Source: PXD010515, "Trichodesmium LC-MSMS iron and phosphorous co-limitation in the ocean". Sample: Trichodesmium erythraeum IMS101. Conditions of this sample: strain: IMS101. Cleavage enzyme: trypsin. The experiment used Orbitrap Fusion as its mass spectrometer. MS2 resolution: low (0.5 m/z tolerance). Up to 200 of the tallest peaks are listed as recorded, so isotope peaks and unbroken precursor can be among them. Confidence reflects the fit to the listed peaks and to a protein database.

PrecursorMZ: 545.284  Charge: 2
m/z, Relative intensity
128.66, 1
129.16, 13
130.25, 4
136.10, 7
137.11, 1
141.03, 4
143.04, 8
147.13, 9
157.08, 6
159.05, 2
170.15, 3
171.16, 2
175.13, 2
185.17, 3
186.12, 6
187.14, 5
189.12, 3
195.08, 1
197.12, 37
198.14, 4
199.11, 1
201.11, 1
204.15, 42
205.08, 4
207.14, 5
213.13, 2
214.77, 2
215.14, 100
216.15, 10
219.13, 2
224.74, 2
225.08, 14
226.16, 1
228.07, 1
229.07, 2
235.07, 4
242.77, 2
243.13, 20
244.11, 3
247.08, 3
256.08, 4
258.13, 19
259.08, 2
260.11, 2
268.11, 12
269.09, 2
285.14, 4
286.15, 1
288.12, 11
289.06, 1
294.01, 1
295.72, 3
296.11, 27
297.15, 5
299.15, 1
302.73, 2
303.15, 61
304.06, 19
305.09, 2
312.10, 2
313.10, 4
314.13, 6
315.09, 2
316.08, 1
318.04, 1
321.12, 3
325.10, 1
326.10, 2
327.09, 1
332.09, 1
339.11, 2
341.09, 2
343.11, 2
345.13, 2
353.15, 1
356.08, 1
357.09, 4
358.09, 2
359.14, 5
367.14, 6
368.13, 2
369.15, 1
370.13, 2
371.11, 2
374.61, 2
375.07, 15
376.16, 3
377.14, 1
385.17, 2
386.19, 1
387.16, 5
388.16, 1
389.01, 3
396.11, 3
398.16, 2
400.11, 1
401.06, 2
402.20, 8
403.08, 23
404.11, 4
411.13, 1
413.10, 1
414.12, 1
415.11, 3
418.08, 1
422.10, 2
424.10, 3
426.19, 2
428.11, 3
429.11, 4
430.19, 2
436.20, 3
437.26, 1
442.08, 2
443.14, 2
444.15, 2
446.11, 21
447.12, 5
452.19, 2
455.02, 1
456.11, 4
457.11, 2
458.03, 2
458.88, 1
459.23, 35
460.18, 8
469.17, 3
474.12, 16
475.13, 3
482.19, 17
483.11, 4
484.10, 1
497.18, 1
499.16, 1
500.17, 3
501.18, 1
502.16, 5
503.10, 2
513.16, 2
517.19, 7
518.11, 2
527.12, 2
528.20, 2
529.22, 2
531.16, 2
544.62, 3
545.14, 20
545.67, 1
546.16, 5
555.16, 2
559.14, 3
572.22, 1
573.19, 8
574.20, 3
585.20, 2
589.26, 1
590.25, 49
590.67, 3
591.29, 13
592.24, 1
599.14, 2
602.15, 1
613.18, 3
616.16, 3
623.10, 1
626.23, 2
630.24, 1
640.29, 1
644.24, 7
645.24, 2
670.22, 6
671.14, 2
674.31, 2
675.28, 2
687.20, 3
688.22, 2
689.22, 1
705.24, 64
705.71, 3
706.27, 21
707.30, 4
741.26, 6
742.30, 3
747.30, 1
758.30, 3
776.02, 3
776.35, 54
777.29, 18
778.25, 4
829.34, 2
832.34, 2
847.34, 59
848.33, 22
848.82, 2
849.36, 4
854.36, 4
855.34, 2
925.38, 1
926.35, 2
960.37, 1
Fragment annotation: 147.13 (y1), 186.12 (y2-18), 204.15 (y2), 215.14 (a2), 225.08 (b2-18), 243.13 (b2), 285.14 (y3-18), 296.11 (b3-18), 303.15 (y3), 314.13 (b3), 367.14 (b4-18), 402.20 (y4), 459.23 (y5), 460.18 (y5 M+1), 482.19 (b5-18), 483.11 (b5-18 M+1), 500.17 (b5), 573.19 (y6-17), 574.20 (y6-17 M+1), 590.25 (y6), 613.18 (b6-18), 670.22 (b7-18), 671.14 (b7-18 M+1), 705.24 (y7), 758.30 (y8-18), 776.35 (y8), 777.29 (y8 M+1), 829.34 (y9-18), 847.34 (y9), 848.33 (y9 M+1)
What it could be:
1. ELAADMGVVGK, 99%
Molecular formula: C46H80N12O16S
Monoisotopic mass: 1088.5536 Da
Matched intensity: 51%
Protein: Uncharacterized protein (Tery_4957, Q10V53)